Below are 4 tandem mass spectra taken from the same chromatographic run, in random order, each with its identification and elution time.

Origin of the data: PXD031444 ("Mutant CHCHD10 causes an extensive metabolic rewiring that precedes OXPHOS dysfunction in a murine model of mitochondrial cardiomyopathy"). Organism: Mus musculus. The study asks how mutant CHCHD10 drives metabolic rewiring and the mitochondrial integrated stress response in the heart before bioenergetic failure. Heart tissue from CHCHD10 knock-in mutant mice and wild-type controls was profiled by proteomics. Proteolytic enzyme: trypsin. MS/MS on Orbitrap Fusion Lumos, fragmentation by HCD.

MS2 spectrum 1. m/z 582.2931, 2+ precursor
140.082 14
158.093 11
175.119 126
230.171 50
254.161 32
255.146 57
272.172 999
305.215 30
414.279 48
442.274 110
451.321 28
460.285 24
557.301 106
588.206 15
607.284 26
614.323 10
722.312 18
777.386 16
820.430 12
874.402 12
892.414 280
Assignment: (tmtpro)-HN(deam)GYDPR, probability 99%
Fragment annotation:
140.082 14 ?
158.093 11 y1-NH3
175.119 126 y1
230.171 50 ?
254.161 32 y2-H2O
255.146 57 y2-NH3
272.172 999 y2
305.215 30 whole tag
414.279 48 a1
442.274 110 b1
451.321 28 ?
460.285 24 ?
557.301 106 b2
588.206 15 ?
607.284 26 y5
614.323 10 b3
722.312 18 y6
777.386 16 b4
820.430 12 ?
874.402 12 b5-H2O
892.414 280 b5
tR = 11.2 min

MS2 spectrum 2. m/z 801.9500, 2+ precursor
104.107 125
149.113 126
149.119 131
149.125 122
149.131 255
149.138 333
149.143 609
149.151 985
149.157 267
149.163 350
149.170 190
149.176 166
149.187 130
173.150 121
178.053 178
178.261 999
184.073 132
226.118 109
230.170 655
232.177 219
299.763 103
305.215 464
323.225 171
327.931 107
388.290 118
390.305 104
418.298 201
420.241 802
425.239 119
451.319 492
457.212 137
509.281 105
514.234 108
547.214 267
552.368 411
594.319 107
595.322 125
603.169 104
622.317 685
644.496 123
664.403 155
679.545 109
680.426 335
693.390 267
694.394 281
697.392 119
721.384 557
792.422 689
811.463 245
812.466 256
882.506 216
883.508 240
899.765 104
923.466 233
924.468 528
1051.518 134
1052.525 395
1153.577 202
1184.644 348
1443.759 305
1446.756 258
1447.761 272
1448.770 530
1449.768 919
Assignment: (tmtpro)-DW(ox)VAMQTK(tmtpro), probability 90%
Fragment annotation:
104.107 125 ?
149.113 126 ?
149.119 131 ?
149.125 122 ?
149.131 255 ?
149.138 333 ?
149.143 609 ?
149.151 985 ?
149.157 267 ?
149.163 350 ?
149.170 190 ?
149.176 166 ?
149.187 130 ?
173.150 121 ?
178.053 178 ?
178.261 999 ?
184.073 132 ?
226.118 109 ?
230.170 655 ?
232.177 219 ?
299.763 103 ?
305.215 464 whole tag
323.225 171 ?
327.931 107 ?
388.290 118 ?
390.305 104 ?
418.298 201 ?
420.241 802 b1
425.239 119 ?
451.319 492 y1
457.212 137 ?
509.281 105 ?
514.234 108 ?
547.214 267 ?
552.368 411 y2
594.319 107 a2
595.322 125 ?
603.169 104 ?
622.317 685 b2
644.496 123 ?
664.403 155 ?
679.545 109 ?
680.426 335 y3
693.390 267 a3
694.394 281 ?
697.392 119 ?
721.384 557 b3
792.422 689 b4
811.463 245 y4
812.466 256 y4 M+1
882.506 216 y5
883.508 240 y5 M+1
899.765 104 ?
923.466 233 b5
924.468 528 ?
1051.518 134 b6
1052.525 395 ?
1153.577 202 ?
1184.644 348 ?
1443.759 305 ?
1446.756 258 ?
1447.761 272 ?
1448.770 530 ?
1449.768 919 ?
tR = 48.3 min

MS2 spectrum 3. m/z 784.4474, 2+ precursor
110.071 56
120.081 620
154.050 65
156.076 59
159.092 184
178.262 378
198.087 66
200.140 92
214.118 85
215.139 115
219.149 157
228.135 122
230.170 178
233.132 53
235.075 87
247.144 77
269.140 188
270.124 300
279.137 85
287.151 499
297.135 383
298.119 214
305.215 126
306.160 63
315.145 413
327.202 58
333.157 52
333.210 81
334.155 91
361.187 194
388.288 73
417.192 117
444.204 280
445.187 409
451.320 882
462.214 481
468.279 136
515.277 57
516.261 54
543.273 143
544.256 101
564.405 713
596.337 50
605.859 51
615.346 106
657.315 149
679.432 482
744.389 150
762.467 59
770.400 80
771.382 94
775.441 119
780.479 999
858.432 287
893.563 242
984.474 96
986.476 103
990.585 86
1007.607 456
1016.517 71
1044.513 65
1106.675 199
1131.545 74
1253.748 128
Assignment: QWFVNITDIK(tmtpro), probability 99%
Fragment annotation:
110.071 56 ?
120.081 620 imm F
154.050 65 ?
156.076 59 ?
159.092 184 imm W
178.262 378 ?
198.087 66 ?
200.140 92 NI-CO internal
214.118 85 VN internal
215.139 115 IT internal
219.149 157 FV-CO internal
228.135 122 NI internal
230.170 178 ?
233.132 53 ?
235.075 87 ?
247.144 77 FV internal
269.140 188 ?
270.124 300 ?
279.137 85 ?
287.151 499 a2
297.135 383 b2-H2O
298.119 214 b2-NH3
305.215 126 whole tag
306.160 63 WF-CO internal
315.145 413 b2
327.202 58 VNI internal
333.157 52 ?
333.210 81 ?
334.155 91 WF internal
361.187 194 FVN internal
388.288 73 ?
417.192 117 ?
444.204 280 b3-H2O
445.187 409 b3-NH3
451.320 882 y1
462.214 481 b3
468.279 136 ?
515.277 57 ?
516.261 54 ?
543.273 143 b4-H2O
544.256 101 b4-NH3
564.405 713 y2
596.337 50 ?
605.859 51 ?
615.346 106 ?
657.315 149 b5-H2O
679.432 482 y3
744.389 150 ?
762.467 59 y4-H2O
770.400 80 b6-H2O
771.382 94 b6-NH3
775.441 119 p-H2O²⁺
780.479 999 y4
858.432 287 ?
893.563 242 y5
984.474 96 ?
986.476 103 b8-H2O
990.585 86 y6-NH3
1007.607 456 y6
1016.517 71 ?
1044.513 65 ?
1106.675 199 y7
1131.545 74 ?
1253.748 128 y8
tR = 85.9 min

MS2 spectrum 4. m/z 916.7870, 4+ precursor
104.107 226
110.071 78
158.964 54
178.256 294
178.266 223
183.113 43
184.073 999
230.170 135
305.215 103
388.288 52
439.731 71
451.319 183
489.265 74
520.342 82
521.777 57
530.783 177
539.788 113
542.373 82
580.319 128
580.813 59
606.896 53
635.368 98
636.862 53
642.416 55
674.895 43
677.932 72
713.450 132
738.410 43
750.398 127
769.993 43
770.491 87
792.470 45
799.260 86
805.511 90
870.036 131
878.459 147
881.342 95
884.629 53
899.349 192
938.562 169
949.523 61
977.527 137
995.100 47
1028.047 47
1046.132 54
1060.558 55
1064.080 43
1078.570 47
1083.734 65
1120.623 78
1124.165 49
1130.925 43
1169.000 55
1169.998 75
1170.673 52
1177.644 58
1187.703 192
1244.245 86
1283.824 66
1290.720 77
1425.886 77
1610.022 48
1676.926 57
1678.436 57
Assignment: SK(tmtpro)DDQVTVIGAGVTLHEALAAAESLK(tmtpro)K(tmtpro), probability 99%
Fragment annotation:
104.107 226 ?
110.071 78 imm H
158.964 54 ?
178.256 294 ?
178.266 223 ?
183.113 43 ?
184.073 999 ?
230.170 135 ?
305.215 103 whole tag
388.288 52 ?
439.731 71 b5²⁺
451.319 183 y1
489.265 74 b6²⁺
520.342 82 b2
521.777 57 ?
530.783 177 b7-H2O²⁺
539.788 113 b7²⁺
542.373 82 y4²⁺
580.319 128 b8-H2O²⁺
580.813 59 b8-NH3²⁺
606.896 53 y5²⁺
635.368 98 b3
636.862 53 b9-H2O²⁺
642.416 55 y6²⁺
674.895 43 ?
677.932 72 y7²⁺
713.450 132 y8²⁺
738.410 43 b12²⁺
750.398 127 b4
769.993 43 y9²⁺
770.491 87 ?
792.470 45 ?
799.260 86 ?
805.511 90 y10²⁺
870.036 131 y11²⁺
878.459 147 b5
881.342 95 ?
884.629 53 ?
899.349 192 ?
938.562 169 y12²⁺
949.523 61 a6
977.527 137 b6
995.100 47 y13²⁺
1028.047 47 b17²⁺
1046.132 54 ?
1060.558 55 b7-H2O
1064.080 43 ?
1078.570 47 b7
1083.734 65 y4
1120.623 78 ?
1124.165 49 ?
1130.925 43 ?
1169.000 55 ?
1169.998 75 ?
1170.673 52 ?
1177.644 58 b8
1187.703 192 y18²⁺
1244.245 86 y19²⁺
1283.824 66 y6
1290.720 77 b9
1425.886 77 y8
1610.022 48 y10
1676.926 57 ?
1678.436 57 ?
tR = 98.2 min